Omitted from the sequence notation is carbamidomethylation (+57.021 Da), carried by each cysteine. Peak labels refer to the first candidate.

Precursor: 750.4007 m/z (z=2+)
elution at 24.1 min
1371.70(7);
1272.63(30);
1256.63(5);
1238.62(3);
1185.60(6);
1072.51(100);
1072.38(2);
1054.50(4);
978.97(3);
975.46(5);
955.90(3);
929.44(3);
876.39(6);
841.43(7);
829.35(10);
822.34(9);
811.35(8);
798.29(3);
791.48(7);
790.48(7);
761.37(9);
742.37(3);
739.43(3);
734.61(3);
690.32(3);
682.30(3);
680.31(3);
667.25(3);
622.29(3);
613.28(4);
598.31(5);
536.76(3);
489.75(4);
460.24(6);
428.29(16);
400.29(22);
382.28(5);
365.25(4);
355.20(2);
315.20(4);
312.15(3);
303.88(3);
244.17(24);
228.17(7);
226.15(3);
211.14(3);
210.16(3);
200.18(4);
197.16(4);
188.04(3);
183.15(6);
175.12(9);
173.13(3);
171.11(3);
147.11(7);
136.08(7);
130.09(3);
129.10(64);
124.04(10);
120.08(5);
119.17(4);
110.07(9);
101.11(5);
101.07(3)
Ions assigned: 147.11 y1 +K | 244.17 y2 +P | 460.24 y4 +SE | 690.32 y6 +TE | 761.37 y7 +A | 876.39 y8 +D | 975.46 y9 +V | 1072.51 y10 +P | 536.76 y10²⁺ | 1185.60 y11 +I | 1272.63 y12 +S | 1371.70 y13 +V | 228.17 b2 +KV | 315.20 b3 +S | 428.29 b4 +I | 739.43 b7 +PVD | 1256.63 b12 | 129.10 y1-H2O | 130.09 y1-NH3 | 226.15 y2-H2O | 355.20 y3-H2O | 1054.50 y10-H2O | 210.16 b2-H2O | 211.14 b2-NH3 | 1238.62 b12-H2O | 101.11 a1 | 200.18 a2 | 400.29 a4 | 312.15 int PVD | 613.28 int PVDATE
Ranking:
1) KVSIPVDATESEPK 99%
Modifications: none; Elemental formula: C65H110N16O24; Error: -0.7 ppm; Cleavages seen: 11 of 13; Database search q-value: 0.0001; Organism: Homo sapiens; Measured neutral mass: 1498.787 Da

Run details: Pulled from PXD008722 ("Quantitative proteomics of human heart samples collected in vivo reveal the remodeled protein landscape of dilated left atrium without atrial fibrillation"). The sample was taken from Homo sapiens. Sample details: material: right atrium biopsy; clinical group: mitral valve regurgitation; fraction: 8. Digestion protease: trypsin. Instrument: Q Exactive, HCD.